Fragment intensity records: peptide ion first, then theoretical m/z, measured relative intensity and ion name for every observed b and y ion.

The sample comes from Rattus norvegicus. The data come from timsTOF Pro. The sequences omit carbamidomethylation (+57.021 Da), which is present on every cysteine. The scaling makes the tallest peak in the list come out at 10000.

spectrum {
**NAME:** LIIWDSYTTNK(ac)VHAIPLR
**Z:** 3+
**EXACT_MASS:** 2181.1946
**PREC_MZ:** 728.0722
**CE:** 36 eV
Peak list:
227.175	4946 b2;
288.203	1637 y2;
340.259	3665 b3;
385.256	5444 y3;
498.340	2456 y4;
526.339	1921 b4;
545.330	4663 y9(2+);
569.377	2206 y5;
595.854	3594 y10(2+);
641.366	3167 b5;
646.378	2598 y11(2+);
706.436	3274 y6;
727.909	2064 y12(2+);
728.398	5054 b6;
771.425	10000 y13(2+);
805.504	2634 y7;
828.939	7725 y14(2+);
921.979	3630 y15(2+);
975.610	961 y8;
978.521	4199 y16(2+);
992.509	392 b8;
1035.062	2029 y17(2+);
1089.653	1282 y9;
1190.700	1566 y10;
1291.748	1139 y11
}

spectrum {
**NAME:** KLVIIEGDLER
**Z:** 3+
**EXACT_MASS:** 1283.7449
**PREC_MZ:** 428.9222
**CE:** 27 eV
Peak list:
242.186	1725 b2;
304.162	3237 y2;
341.255	2480 b3;
417.246	2209 y3;
454.339	6006 b4;
532.273	2520 y4;
567.423	5059 b5;
589.294	10000 y5;
696.465	1686 b6;
718.337	5020 y6;
753.487	698 b7;
831.421	1279 y7;
868.514	1105 b8
}

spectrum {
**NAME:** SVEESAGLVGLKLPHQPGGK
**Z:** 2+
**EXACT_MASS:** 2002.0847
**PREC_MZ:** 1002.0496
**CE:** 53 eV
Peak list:
358.208	5864 y4;
486.267	2759 y5;
532.225	897 b5;
623.326	3379 y6;
660.284	4207 b7;
720.379	10000 y7;
773.368	5791 b8;
833.463	1655 y8;
872.436	3447 b9;
929.457	2275 b10;
961.558	5171 y9;
1042.542	2620 b11;
1131.663	3794 y11;
1230.732	1862 y12;
1400.837	1586 y14;
1645.891	621 b16
}

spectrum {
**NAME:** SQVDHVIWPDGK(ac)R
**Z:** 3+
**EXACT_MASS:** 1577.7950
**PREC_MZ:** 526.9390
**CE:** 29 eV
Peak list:
307.666	5742 y5(2+);
345.224	2974 y2;
390.206	6001 b7(2+);
400.706	2871 y6(2+);
402.246	3896 y3;
483.246	5078 b8(2+);
517.273	6309 y4;
567.252	1436 b5;
575.312	5640 y9(2+);
614.326	10000 y5;
666.321	4153 b6;
682.359	6206 y11(2+);
779.405	4102 b7;
800.405	3384 y6;
913.489	2410 y7;
965.484	2820 b8;
1012.557	2666 y8
}

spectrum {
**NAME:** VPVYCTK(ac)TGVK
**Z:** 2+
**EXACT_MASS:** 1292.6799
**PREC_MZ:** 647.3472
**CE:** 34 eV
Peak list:
197.128	2646 b2;
246.181	1666 y2;
296.197	3955 b3;
303.203	2517 y3;
404.250	2876 y4;
459.260	3594 b4;
574.356	2615 y5;
619.291	2646 b5;
675.404	6143 y6;
720.339	327 b6;
835.434	5752 y7;
890.444	1732 b7;
991.492	2059 b8;
998.498	10000 y8;
1048.513	3857 b9;
1097.566	8364 y9;
1147.582	1635 b10;
1194.619	654 y10
}

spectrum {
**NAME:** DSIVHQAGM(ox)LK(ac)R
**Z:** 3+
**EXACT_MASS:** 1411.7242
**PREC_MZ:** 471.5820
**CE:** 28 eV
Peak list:
316.150	5400 b3;
345.224	4014 y2;
415.219	6426 b4;
458.309	2993 y3;
499.764	10000 y8(2+);
549.298	6641 y9(2+);
605.344	4087 y4;
605.840	4380 y10(2+);
649.356	6714 y11(2+);
662.365	5913 y5;
680.336	3796 b6;
733.403	7593 y6;
808.395	3650 b8;
861.461	4087 y7;
955.430	2482 b9
}

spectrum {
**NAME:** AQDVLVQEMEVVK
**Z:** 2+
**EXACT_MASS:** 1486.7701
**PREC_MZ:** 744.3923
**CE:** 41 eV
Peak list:
315.130	4966 b3;
345.250	3931 y3;
414.198	10000 b4;
474.292	3379 y4;
527.282	4275 b5;
605.333	5103 y5;
626.351	4414 b6;
734.375	2759 y6;
754.409	4070 b7;
862.434	2896 y7;
961.502	4966 y8;
1014.492	4070 b9;
1074.586	4622 y9;
1173.655	3171 y10;
1288.682	3103 y11
}

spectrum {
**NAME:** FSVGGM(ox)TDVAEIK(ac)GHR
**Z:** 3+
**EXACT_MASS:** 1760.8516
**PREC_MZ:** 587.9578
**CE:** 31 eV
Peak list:
235.108	3264 b2;
369.199	10000 y3;
539.305	3057 y4;
584.309	3472 y10(2+);
652.389	5000 y5;
657.827	7363 y11(2+);
686.338	2917 y12(2+);
714.849	5210 y13(2+);
764.383	5068 y14(2+);
781.432	5972 y6;
807.899	4443 y15(2+);
811.329	4097 b8;
852.469	4307 y7;
951.537	3264 y8;
1066.564	2986 y9;
1167.612	3264 y10
}

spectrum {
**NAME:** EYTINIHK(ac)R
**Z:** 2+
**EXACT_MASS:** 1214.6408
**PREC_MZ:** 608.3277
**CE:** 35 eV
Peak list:
293.113	3496 b2;
345.224	6650 y2;
394.161	3252 b3;
482.283	2717 y3;
595.367	10000 y4;
621.288	2913 b5;
709.410	7231 y5;
822.494	9854 y6;
871.431	1165 b7;
923.542	8594 y7
}

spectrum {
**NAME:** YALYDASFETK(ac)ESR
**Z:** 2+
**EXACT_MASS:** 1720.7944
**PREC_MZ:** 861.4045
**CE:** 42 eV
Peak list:
235.108	7744 b2;
348.192	5391 b3;
391.194	6963 y3;
561.299	5884 y4;
626.282	4119 b5;
662.347	10000 y5;
697.319	9609 b6;
791.389	6372 y6;
931.420	5586 b8;
938.458	3430 y7;
1025.490	6763 y8;
1060.462	1863 b9;
1096.527	8037 y9;
1161.510	4019 b10;
1211.554	5786 y10;
1374.617	2646 y11;
1487.701	2157 y12
}

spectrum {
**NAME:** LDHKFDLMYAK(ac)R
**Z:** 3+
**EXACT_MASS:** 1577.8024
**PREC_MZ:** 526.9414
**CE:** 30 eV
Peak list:
345.224	1606 y2;
355.686	1471 y5(2+);
366.177	2444 b3;
378.687	1991 b6(2+);
416.262	4185 y3;
435.229	1245 b7(2+);
494.272	1222 b4;
579.325	10000 y4;
607.324	1855 y9(2+);
641.341	1448 b5;
675.853	2603 y10(2+);
710.365	4119 y5;
733.366	792 y11(2+);
756.367	1742 b6;
823.449	2986 y6;
869.452	1538 b7;
938.476	1267 y7;
1000.492	1742 b8;
1085.545	543 y8;
1213.640	928 y9;
1234.593	520 b10
}

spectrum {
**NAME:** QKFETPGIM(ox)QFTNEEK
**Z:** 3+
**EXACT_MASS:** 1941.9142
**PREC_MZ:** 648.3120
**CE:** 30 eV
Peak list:
404.229	4297 b3;
405.198	2810 y3;
451.243	8101 b8(2+);
521.729	10000 y8(2+);
524.760	4214 b9(2+);
533.272	3967 b4;
578.271	5537 y9(2+);
588.790	8511 b10(2+);
620.289	3140 y5;
634.320	4958 b5;
655.308	5703 y11(2+);
662.324	5703 b11(2+);
705.832	4712 y12(2+);
767.357	4463 y6;
788.394	5620 b7;
895.416	826 y7;
901.478	5371 b8;
1042.451	4875 y8;
1048.513	1736 b9;
1309.609	3389 y11
}

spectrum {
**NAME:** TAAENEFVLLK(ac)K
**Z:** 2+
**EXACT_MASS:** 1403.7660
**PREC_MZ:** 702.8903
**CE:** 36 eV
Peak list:
244.129	5508 b3;
317.218	6016 y2;
373.172	4238 b4;
430.302	7036 y3;
487.215	4832 b5;
543.386	10000 y4;
616.257	7798 b6;
642.455	4407 y5;
789.523	8306 y6;
862.394	4407 b8;
918.566	4238 y7;
975.478	6187 b9;
1032.609	6270 y8;
1088.562	1949 b10;
1161.651	3220 y9;
1232.688	3560 y10;
1303.726	6187 y11
}